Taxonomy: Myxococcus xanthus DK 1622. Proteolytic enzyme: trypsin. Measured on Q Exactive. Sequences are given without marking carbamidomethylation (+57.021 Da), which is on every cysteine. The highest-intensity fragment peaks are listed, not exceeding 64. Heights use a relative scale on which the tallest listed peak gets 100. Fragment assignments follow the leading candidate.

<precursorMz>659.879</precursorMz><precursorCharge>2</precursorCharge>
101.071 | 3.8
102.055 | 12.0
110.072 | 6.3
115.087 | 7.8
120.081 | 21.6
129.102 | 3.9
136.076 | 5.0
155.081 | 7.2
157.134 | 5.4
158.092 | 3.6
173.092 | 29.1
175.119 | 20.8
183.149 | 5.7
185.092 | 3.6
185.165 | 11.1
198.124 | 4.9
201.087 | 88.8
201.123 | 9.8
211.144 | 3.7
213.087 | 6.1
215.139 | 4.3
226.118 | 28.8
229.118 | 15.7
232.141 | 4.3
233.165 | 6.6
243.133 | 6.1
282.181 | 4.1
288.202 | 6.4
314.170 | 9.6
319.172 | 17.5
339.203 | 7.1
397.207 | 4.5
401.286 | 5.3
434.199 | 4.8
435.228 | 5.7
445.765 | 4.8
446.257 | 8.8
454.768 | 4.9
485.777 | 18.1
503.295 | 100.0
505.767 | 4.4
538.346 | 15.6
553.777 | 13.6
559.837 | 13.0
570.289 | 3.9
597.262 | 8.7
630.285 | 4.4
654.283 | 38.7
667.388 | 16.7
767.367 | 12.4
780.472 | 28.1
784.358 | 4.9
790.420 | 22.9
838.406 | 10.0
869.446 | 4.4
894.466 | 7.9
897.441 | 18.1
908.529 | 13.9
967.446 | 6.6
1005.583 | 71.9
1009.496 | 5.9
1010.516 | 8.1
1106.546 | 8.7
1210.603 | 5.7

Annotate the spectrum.
y1 = 175.12; y2 = 288.20; y3 = 401.29; y4 = 538.35; y5 = 667.39; y6 = 780.47; y7 = 908.53; y7++ = 454.77; y8 = 1005.58; y8++ = 503.30; y9++ = 559.84; b2 = 201.09; b3 = 314.17; y1-NH3 = 158.09; y7-H2O++ = 445.77; y7-NH3++ = 446.26; a2 = 173.09; internal-LP-CO = 183.15; internal-PQ-CO = 198.12; internal-LP = 211.14; internal-EL-CO = 215.14; internal-PQ = 226.12; internal-EL = 243.13; internal-LPQ = 339.20; Q immonium = 101.07; E immonium = 102.06; H immonium = 110.07

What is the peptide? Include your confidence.
AELPQLEHIIR
Posterior probability: 0.99

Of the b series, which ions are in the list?
b2 and b3.